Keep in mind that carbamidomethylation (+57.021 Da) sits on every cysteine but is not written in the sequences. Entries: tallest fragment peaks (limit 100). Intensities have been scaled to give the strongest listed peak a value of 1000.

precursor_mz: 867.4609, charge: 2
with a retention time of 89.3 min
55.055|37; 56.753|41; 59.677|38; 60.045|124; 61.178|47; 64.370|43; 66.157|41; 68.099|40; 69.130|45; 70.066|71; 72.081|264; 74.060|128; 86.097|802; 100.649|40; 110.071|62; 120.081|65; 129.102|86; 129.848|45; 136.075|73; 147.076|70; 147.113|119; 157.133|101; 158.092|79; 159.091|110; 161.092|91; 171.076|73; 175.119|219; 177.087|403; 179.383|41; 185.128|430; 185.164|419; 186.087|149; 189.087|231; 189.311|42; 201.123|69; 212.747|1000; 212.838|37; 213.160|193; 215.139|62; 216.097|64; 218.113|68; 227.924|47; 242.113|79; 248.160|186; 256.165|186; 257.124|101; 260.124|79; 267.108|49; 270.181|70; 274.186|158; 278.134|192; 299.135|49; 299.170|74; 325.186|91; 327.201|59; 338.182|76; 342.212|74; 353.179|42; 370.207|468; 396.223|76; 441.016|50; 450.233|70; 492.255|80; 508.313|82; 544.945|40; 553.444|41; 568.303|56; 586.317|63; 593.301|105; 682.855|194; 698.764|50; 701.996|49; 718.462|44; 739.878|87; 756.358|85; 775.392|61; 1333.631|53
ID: LAANPPEEFKEFLTK (fairly confident)
Modifications: none; Chemical formula: C81H124N18O24; Monoisotopic mass: 1732.9036 Da; Error: +2.1 ppm; Explained intensity: 35%; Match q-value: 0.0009; From protein: GST N-terminal domain-containing protein (CNAG_00139, J9VG04); Location: 145-159; Species: Cryptococcus neoformans; Observed mass: 1732.907 Da; Order taken from the database: L1-A2, P5-E11, F12-L13
Annotated peaks:
* 86.097 = L/I immonium
* 370.207 = b4
* 185.128 = b2
* 682.855 = y11^2
* 248.160 = y2
* 256.165 = b3
* 74.060 = T immonium
* 147.113 = y1
* 157.133 = a2
* 257.124 = int AAN
* 739.878 = y12^2
* 129.102 = y1-H2O
* 508.313 = y4
* 342.212 = a4
* 70.066 = P immonium
* 450.233 = b5-NH3
* 120.081 = F immonium
* 775.392 = y13^2
* 353.179 = b4-NH3

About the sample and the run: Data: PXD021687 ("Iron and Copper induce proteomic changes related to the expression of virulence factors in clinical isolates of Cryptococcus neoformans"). The sample was sourced from Cryptococcus neoformans VNI. Sample conditions: strain: clinical isolate 2807 (VNI); material: cytoplasmic protein extract of yeast cells; medium: minimal medium. Enzyme used for proteolysis: trypsin. Acquired on Q Exactive HF.